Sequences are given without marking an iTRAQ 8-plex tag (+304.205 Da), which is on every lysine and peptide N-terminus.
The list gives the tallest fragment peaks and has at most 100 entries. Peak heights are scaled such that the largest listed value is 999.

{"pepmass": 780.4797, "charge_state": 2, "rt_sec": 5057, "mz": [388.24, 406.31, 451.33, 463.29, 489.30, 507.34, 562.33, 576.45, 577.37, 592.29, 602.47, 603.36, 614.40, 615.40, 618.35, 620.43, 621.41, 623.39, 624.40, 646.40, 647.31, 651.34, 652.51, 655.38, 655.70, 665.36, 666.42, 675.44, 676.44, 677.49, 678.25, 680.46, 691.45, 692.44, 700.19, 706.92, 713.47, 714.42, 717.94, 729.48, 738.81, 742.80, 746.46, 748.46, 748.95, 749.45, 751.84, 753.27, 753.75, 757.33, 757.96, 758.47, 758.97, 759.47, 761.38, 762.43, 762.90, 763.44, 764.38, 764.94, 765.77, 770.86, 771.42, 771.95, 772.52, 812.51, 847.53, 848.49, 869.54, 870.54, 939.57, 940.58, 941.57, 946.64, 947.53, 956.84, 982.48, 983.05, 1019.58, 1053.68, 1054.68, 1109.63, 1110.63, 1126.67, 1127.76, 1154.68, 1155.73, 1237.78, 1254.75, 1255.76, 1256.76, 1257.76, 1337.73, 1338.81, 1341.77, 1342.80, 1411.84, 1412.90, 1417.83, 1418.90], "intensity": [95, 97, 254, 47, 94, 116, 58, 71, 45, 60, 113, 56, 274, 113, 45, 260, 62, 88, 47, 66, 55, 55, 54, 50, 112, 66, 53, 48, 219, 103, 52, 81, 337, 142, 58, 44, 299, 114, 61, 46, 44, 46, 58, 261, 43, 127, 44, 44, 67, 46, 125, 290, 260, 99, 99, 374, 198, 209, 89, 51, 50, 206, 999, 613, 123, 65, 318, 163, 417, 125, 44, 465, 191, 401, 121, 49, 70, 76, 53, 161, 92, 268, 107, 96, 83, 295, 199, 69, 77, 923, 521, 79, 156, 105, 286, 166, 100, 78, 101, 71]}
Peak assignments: y1 +K = 451.33 | y2 +Y = 614.40 | y3 +V = 713.47 | y4 +V = 812.51 | y5 +G = 869.54 | y6 +A = 940.58 | y7 +I = 1053.68 | y8 +T = 1154.68 | b1 +T = 406.31 | b2 +T = 507.34 | b3 +I = 620.43 | b4 +A = 691.45 | b5 +G = 748.46 | b6 +V = 847.53 | b7 +V = 946.64 | b8 +Y = 1109.63 | b2-H2O = 489.30 | b3-H2O = 602.47 | precursor-H2O^2 = 771.42 | y2+i = 615.40 | b3+i = 621.41 | b4+i = 692.44 | y3+i = 714.42 | b6+i = 848.49 | y5+i = 870.54 | y6+i = 941.57 | b7+i = 947.53 | y7+i = 1054.68 | b8+i = 1110.63 | y8+i = 1155.73
Match: TTIAGVVYK
Certainty: 99%
Other candidates: n/a
Modifications: only the fixed ones
Chemical formula: C58[13C]14H122N16[15N]2O19
Calculated mass: 1558.9544 Da
Residues whose order the peaks leave open: none

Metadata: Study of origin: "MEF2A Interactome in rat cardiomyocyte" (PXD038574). Biological source: Rattus norvegicus. Sample details: strain: Sprague Dawley; material: primary neonatal cardiomyocytes; treatment: anti-Flag immunoprecipitation; medium: DMEM/F12 with 10% fetal bovine serum; mixed conditions: 3 Flag-MEF2A transfected and 3 non-transfected control IPs. Digestion enzyme: trypsin. The spectra come from Orbitrap Fusion, and fragmentation was by CID. Expect fragment mass errors of up to 0.5 m/z.